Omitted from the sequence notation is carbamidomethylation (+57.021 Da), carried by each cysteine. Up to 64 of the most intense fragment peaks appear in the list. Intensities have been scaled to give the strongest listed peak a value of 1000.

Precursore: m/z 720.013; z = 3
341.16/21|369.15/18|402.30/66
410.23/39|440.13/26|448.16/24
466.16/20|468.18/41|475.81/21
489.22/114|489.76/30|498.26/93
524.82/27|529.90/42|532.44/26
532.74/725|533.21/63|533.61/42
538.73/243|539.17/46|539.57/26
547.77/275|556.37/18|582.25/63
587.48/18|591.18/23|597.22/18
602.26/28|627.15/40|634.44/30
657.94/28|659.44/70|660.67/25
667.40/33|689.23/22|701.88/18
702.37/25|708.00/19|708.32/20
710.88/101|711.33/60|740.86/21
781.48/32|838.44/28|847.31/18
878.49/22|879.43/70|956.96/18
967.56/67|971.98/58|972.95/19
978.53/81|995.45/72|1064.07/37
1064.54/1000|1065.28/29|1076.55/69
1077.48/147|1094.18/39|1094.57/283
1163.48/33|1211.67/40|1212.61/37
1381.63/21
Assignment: QSPDKAPGDVVPEGFWW(+15.99)AR (favoured) or QSPDKAPGDVVPEGFW(+15.99)WAR (outside chance)
Positional isomers that this scan does not fully resolve.
Protein: Uncharacterized protein (AB1Y20_013992, A0AB34IHB8)
Location: 184-202
Measured neutral mass: 2157.017 Da
Peaks accounted for (best match):
- 1064.54: y8
- 532.74: y8(2+)
- 1094.57: b11
- 547.77: b11(2+)
- 538.73: b11-18(2+)
- 1077.48: b11-17
- 489.22: b10-18(2+)
- 498.26: b10(2+)
- 978.53: b10-17
- 995.45: b10
- 879.43: b9-17
- 1076.55: b11-18
- 967.56: y7
- 582.25: y9(2+)
- 971.98: y17(2+)
- 410.23: b4-18
- 634.44: y4
- 838.44: y6
- 448.16: y3
- 556.37: b5

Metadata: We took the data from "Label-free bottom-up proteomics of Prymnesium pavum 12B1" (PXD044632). Organism(s): Prymnesium parvum. Sample conditions: strain: 12B1; material: lyophilized cell pellet; extract: tryptic peptides (urea/SDS lysate). Digest: trypsin. Acquisition details: instrument Orbitrap Fusion, fragmentation CID. Low-resolution MS/MS; allow 0.5 m/z on fragment masses.